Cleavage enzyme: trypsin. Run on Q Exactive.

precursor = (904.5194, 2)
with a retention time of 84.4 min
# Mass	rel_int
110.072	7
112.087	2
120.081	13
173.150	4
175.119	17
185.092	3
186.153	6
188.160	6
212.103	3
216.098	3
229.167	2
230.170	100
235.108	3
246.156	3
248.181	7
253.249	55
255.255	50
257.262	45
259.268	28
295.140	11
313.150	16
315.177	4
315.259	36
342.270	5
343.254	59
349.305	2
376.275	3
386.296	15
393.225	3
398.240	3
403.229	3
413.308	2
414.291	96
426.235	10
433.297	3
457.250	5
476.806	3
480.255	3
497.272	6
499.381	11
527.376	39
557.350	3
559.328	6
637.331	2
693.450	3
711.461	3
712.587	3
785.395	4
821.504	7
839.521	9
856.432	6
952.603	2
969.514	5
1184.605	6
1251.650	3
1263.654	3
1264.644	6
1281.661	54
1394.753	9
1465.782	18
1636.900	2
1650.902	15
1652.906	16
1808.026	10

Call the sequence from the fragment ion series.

With m/z 904.5194 and charge 2+, the precursor has a neutral mass of 1807.024 Da.

Reading the y ions from the C-terminus, with water plus a proton (19.018) as the start:
y1 175.119: +156.101 = R
y2 246.156: +71.037 = A
y3 393.225: +147.069 = F
y4 480.255: +87.030 = S
y? 785.395: +305.140 = residues not identified by this step
y? 856.432: +71.037 = A
y? 969.514: +113.082 = L/I
y? 1184.605: +215.091 = a gap that fits N + T, or Q + S (order open)
y? 1281.661: +97.056 = P
y? 1394.753: +113.092 = L/I
y? 1465.782: +71.029 = A
Step from the last y ion to MH+: 342.25 = L/I with the terminal +229.16

b-ion ladder, read starting at the N-terminus, from a single proton (1.007):
b1 343.254: +342.247 = L/I with the terminal +229.16
b2 414.291: +71.037 = A
b3 527.376: +113.085 = L/I
b5 711.461: +184.085 = a gap that fits P + S (order open)
b6 839.521: +128.060 = Q
b7 952.603: +113.082 = L/I

Joining the ladders at b 711.461 and y 1184.605: 87.03 = S

These steps get as far as (tmt)-LALPSQLA{305.140}SFAR, leaving the gaps open. Any L could be I.

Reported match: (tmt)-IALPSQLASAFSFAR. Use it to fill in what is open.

The gap of 305.140 is SAF, calculated 305.138.
Peptide mass: 1807.020 Da (calculated).

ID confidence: firm, 99%
Interpreted peaks:
ion	m/z
R-NH3 immonium	112.087
F immonium	120.081
y1	175.119
internal PS	185.092
internal SQ	216.098
intact tag	230.170
internal FS	235.108
y2	246.156
internal PSQ-H2O	295.140
internal PSQ	313.150
a1	315.259
b1	343.254
a2	386.296
y3	393.225
b2	414.291
internal LPSQ	426.235
y4	480.255
internal PSQLA	497.272
a3	499.381
b3	527.376
b5-H2O	693.450
b5	711.461
y7	785.395
b6-H2O	821.504
b6	839.521
y8	856.432
b7	952.603
y9	969.514
y11	1184.605
y12-H2O	1263.654
y12	1281.661
y13	1394.753
y14	1465.782
precursor	1808.026